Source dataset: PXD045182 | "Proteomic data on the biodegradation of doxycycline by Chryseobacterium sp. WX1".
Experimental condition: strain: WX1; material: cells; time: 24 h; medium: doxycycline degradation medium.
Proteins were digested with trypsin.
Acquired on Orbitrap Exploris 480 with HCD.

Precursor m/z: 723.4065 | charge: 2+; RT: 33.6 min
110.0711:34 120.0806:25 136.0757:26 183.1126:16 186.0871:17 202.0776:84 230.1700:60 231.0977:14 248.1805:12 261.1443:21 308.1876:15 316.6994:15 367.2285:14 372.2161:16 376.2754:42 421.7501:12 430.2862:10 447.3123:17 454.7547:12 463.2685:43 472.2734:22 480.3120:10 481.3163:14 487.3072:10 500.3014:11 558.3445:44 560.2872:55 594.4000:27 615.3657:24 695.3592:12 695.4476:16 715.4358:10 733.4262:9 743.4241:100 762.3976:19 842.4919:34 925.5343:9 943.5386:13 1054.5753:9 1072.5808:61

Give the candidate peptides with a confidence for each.
(+229.16)-TVGAGQVTEIIE
Est. probability: 0.99

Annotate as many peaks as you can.
261.1443,y2
430.2862,b2
487.3072,b3
558.3445,b4
615.3657,b5
743.4241,b6
842.4919,b7
943.5386,b8
1072.5808,b9
925.5343,b8-H2O
1054.5753,b9-H2O
186.0871,internal GAG
230.1700,cleaved tag

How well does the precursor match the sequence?
Compared with the calculated m/z (723.4061), the error amounts to +0.6 ppm.

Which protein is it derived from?
Elongation factor Tu (tuf, A0A0N0ZV85, Chryseobacterium indologenes), residues 384 to 395.

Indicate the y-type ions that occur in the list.
y2.

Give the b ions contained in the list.
b2, b3, b4, b5, b6, b7, b8 and b9.